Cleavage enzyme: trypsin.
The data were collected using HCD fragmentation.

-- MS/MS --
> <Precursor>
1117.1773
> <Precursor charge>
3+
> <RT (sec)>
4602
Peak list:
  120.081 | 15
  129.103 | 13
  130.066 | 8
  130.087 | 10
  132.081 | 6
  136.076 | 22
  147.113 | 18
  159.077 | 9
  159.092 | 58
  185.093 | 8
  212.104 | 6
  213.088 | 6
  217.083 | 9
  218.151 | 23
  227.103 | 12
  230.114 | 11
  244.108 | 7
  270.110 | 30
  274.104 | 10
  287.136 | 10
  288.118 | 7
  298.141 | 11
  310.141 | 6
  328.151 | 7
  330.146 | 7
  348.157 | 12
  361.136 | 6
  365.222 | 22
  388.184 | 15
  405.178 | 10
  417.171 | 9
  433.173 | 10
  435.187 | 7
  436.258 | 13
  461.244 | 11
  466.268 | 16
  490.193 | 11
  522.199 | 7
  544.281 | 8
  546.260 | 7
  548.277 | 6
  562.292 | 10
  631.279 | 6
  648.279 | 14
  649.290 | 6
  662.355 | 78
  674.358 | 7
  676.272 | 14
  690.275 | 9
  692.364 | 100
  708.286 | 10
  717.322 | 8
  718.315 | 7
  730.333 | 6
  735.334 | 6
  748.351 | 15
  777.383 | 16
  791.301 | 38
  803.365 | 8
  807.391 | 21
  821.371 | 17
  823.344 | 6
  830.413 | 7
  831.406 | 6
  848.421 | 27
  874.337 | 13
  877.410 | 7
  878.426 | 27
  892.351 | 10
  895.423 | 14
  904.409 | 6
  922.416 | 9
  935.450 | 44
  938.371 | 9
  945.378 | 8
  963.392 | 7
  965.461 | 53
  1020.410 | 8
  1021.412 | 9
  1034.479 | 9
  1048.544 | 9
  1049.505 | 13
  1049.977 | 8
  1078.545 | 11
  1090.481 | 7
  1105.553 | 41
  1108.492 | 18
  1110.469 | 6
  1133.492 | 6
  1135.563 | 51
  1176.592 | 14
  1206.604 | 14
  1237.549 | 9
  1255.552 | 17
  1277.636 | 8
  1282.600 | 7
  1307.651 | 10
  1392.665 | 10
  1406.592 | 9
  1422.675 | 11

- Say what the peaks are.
  - 120.081: immonium F
- 129.103: y1-H2O
- 130.087: y1-NH3
- 136.076: immonium Y
- 147.113: y1
- 159.077: b2
- 159.092: immonium W
- 212.104: internal TAG-H2O
- 218.151: y2
- 230.114: internal TAG
- 270.110: b3-NH3
- 274.104: internal SAD
- 287.136: b3
- 288.118: internal TGE
- 298.141: internal PEA
- 330.146: internal PSY-H2O
- 348.157: internal PSY
- 365.222: y3
- 388.184: b4
- 433.173: internal PGDY
- 435.187: internal TGEF
- 436.258: y4
- 461.244: internal PSYL
- 490.193: internal PGDYG
- 522.199: internal DYGW
- 544.281: y11-H2O^2
- 548.277: y5-NH3
- 562.292: internal PSYLT
- 662.355: y6
- 676.272: internal PGDYGW
- 717.322: b7-H2O
- 718.315: b7-NH3
- 735.334: b7
- 777.383: y7
- 830.413: b8-H2O
- 848.421: b8
- 935.450: y9
- 1034.479: y20^2
- 1048.544: y10
- 1105.553: y11
- 1176.592: y12
- 1277.636: y13
- 1282.600: b12
- 1392.665: y14

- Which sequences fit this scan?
  SAQTPSYLTGEFPGDYGWDTAGLSADPEAFAK (99%)

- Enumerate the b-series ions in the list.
  b2, b3, b4, b7, b8 and b12.